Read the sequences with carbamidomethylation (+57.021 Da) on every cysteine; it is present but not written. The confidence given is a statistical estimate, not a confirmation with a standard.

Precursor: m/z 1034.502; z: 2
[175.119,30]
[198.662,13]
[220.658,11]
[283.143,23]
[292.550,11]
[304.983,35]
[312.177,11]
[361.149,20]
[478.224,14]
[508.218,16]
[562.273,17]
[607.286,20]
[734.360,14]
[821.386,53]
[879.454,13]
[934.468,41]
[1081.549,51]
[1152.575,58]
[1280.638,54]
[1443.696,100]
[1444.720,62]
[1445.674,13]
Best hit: FYGGTVYQAFLSATSYHR (high)
PTMs: none | Theoretical neutral mass: 2066.9850 Da | Precursor neutral mass: 2066.989 Da
Assignments:
y12 1443.696
y10 1152.575
y11 1280.638
y7 821.386
y9 1081.549
y8 934.468
y1 175.119
a2 283.143
b6-H2O 607.286
y4 562.273
b5-H2O 508.218
y6 734.360
y2 312.177

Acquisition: Digested with trypsin. Which instrument and fragmentation? Q Exactive HF-X and HCD.